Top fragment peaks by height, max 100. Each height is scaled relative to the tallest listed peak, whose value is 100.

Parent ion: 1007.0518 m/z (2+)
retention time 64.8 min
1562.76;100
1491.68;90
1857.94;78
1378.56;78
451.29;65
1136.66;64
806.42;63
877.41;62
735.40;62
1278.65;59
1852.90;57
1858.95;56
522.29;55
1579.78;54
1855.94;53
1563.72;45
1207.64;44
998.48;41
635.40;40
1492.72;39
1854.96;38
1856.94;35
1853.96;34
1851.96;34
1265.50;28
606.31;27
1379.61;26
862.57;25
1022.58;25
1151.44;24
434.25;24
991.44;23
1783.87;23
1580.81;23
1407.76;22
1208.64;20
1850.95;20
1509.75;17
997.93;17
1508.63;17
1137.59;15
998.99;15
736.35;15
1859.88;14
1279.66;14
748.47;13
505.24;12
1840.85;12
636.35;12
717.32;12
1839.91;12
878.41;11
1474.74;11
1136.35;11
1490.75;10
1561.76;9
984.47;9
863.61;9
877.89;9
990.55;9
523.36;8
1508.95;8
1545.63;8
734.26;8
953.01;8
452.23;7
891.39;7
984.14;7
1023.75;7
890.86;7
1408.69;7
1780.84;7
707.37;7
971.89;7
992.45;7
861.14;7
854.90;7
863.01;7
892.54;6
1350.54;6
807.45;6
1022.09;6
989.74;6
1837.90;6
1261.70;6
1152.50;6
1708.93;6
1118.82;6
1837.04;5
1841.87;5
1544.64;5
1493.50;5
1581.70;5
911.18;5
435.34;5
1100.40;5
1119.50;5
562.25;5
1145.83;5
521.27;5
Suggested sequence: [+304.2071]-EATEAANC[+57.0215]NLLAK[+304.2071] (prob. 99%)
PTMs: a TMTpro tag on the N-terminus, carbamidomethylation on C8 and a TMTpro tag on K13 | Chemical formula: C73[13C]14H147N19[15N]4O28S | Matched intensity: 67% | Cleavages seen: 12 of 12 | Neutral mass: 2012.089 Da | Order not fixed by the main ion series: none
Fragment assignments: 451.29 -> y1+; 522.29 -> y2+; 635.40 -> y3+; 748.47 -> y4+; 862.57 -> y5+; 1022.58 -> y6+; 1136.66 -> y7+; 1207.64 -> y8+; 1278.65 -> y9+; 1407.76 -> y10+; 1508.63 -> y11+; 1579.78 -> y12+; 434.25 -> b1+; 505.24 -> b2+; 606.31 -> b3+; 735.40 -> b4+; 806.42 -> b5+; 877.41 -> b6+; 991.44 -> b7+; 1151.44 -> b8+; 1265.50 -> b9+; 1378.56 -> b10+; 1491.68 -> b11+; 1562.76 -> b12+; 1119.50 -> y7-NH3+; 1261.70 -> y9-NH3+; 1490.75 -> y11-H2O+; 1561.76 -> y12-H2O+; 717.32 -> b4-H2O+; 1474.74 -> b11-NH3+; 1544.64 -> b12-H2O+; 1545.63 -> b12-NH3+; 707.37 -> a4+; 1350.54 -> a10+; 998.48 -> prec-H2O++; 435.34 -> b1+ 13C; 452.23 -> y1+ 13C; 523.36 -> y2+ 13C; 636.35 -> y3+ 13C; 736.35 -> b4+ 13C; 807.45 -> b5+ 13C; 992.45 -> b7+ 13C; 1023.75 -> y6+ 13C; 1137.59 -> y7+ 13C; 1152.50 -> b8+ 13C; 1208.64 -> y8+ 13C; 1279.66 -> y9+ 13C; 1379.61 -> b10+ 13C; 1408.69 -> y10+ 13C; 1492.72 -> b11+ 13C; 1563.72 -> b12+ 13C; 1580.81 -> y12+ 13C

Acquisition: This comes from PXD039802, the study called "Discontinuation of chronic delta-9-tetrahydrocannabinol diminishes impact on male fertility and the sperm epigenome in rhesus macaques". The sample under study is from Macaca mulatta. Sample details: run type: fraction series; material: seminal fluid; mixed conditions: pre-THC, moderate THC, heavy THC and post-discontinuation samples plus pooled reference. Proteolytic enzyme: trypsin. Spectrometer: Orbitrap Fusion. MS2 resolution: low (0.5 m/z tolerance).